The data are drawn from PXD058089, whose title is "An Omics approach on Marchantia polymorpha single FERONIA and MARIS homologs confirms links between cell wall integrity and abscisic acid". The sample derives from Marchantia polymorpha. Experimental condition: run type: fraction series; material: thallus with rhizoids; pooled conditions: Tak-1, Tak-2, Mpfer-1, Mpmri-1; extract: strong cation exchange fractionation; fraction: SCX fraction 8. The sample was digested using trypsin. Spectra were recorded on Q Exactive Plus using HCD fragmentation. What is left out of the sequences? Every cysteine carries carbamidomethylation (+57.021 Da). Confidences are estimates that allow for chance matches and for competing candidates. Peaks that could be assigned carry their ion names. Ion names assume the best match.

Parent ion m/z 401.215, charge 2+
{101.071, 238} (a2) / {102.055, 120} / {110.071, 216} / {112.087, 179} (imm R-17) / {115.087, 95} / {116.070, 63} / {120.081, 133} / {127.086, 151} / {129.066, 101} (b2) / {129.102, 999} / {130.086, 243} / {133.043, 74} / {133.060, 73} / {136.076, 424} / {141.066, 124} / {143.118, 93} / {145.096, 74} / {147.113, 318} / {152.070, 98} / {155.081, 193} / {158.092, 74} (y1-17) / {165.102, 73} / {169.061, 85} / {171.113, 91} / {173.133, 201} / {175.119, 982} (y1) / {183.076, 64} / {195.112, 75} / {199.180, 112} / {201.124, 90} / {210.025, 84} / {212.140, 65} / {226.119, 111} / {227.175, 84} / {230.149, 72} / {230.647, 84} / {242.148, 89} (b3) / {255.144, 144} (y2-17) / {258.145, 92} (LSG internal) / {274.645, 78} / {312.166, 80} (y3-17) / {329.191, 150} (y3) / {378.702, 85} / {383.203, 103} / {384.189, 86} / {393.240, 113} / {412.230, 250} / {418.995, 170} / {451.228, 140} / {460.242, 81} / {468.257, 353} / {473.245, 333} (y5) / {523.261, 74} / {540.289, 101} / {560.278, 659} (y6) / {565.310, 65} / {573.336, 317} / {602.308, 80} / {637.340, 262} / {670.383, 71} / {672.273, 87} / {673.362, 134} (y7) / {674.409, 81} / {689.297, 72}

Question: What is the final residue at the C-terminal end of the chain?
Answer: It is arginine (R).

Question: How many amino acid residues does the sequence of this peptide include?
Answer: Its length is 9 residues.

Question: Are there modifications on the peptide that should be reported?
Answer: No, nothing to report.

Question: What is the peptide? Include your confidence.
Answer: GALSGSGPR, 98%

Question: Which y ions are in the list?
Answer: y1, y3, y5, y6 and y7.

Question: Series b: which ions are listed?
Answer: b2 and b3.

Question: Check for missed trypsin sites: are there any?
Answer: No missed cleavages.